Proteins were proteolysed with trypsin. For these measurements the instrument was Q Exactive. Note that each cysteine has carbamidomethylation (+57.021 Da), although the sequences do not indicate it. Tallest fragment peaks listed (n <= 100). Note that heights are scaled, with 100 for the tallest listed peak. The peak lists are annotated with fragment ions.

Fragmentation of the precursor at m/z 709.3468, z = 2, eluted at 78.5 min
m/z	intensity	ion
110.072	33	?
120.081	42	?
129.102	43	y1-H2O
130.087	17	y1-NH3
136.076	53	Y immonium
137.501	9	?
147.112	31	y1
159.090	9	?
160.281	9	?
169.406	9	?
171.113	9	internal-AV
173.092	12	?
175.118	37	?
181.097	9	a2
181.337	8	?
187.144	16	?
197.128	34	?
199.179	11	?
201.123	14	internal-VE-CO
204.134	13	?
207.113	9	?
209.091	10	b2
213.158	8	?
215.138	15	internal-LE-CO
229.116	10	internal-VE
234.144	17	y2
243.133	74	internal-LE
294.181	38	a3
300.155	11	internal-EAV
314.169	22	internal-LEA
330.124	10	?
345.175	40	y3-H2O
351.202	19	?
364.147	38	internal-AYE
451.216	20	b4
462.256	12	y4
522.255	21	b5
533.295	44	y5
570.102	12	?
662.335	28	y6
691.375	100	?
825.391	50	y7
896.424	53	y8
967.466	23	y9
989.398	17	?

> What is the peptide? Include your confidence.
* [-17.0265]-QPLEAAYEAVESK, 99%

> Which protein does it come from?
Dynein heavy chain, cytoplasmic (LOC725068, A0A7M7L8C8), residues 1035 to 1047.